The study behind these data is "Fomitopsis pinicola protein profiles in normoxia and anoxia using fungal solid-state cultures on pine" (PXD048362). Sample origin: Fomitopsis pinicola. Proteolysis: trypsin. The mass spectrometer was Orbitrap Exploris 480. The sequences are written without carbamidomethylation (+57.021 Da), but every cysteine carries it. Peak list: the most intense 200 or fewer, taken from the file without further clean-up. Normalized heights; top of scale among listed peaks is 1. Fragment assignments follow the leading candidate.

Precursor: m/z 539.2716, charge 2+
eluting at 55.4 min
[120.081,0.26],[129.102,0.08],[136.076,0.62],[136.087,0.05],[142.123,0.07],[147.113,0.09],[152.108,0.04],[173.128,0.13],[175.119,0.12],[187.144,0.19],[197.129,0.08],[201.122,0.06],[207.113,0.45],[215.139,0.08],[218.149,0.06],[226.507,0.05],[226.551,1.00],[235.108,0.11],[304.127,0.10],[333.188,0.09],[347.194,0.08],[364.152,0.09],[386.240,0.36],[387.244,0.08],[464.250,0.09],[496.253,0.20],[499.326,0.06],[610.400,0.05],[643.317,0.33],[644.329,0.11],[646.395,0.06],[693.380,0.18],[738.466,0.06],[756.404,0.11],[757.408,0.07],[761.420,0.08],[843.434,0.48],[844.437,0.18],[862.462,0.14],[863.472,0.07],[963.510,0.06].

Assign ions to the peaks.
mz,ion
175.119,y1 +R
333.188,y3 +AS
496.253,y4 +Y
643.317,y5 +F
756.404,y6 +L
843.434,y7 +S
235.108,b2 +AY
304.127,b3-H2O
207.113,a2
173.128,int(SL-CO)
201.122,int(SL)
120.081,Imm-F
136.076,Imm-Y
757.408,y6 isotope
844.437,y7 isotope

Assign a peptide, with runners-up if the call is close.
AYSLFYASR (99%)